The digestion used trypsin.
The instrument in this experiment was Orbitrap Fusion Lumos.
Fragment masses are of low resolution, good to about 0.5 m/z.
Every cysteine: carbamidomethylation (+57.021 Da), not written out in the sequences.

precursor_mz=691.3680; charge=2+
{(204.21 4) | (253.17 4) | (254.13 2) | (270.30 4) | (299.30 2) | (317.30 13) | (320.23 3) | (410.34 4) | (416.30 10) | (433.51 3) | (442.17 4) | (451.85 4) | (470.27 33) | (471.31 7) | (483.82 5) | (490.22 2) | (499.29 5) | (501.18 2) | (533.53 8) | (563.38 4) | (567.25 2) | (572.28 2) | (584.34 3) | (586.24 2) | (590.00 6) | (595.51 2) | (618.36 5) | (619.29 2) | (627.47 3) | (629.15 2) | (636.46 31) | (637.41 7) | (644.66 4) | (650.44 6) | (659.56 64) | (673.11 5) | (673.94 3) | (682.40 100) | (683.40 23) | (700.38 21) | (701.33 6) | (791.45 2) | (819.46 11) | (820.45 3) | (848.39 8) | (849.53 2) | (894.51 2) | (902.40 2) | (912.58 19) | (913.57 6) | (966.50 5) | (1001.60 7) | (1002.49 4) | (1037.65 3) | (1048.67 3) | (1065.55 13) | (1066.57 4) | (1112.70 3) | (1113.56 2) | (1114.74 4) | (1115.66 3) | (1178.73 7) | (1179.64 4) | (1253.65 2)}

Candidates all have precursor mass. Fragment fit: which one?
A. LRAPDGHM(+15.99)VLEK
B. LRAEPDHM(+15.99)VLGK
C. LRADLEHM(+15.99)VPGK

(B)
Ion matches (b and y): 4 for A, 20 for B and 6 for C.

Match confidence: secure, 99%
Explained peaks:
| m/z | ion |
|---|---|
| 204.21 | y2 |
| 253.17 | b2-NH3 |
| 270.30 | b2 |
| 299.30 | y3-H2O |
| 317.30 | y3 |
| 416.30 | y4 |
| 470.27 | b4 |
| 471.31 | b4 13C |
| 563.38 | y5 |
| 700.38 | y6 |
| 701.33 | y6 13C |
| 819.46 | b7 |
| 820.45 | b7 13C |
| 894.51 | y8-H2O |
| 912.58 | y8 |
| 913.57 | y8 13C |
| 966.50 | b8 |
| 1065.55 | b9 |
| 1066.57 | b9 13C |
| 1112.70 | y10 |
| 1113.56 | y10 13C |
| 1178.73 | b10 |
| 1179.64 | b10 13C |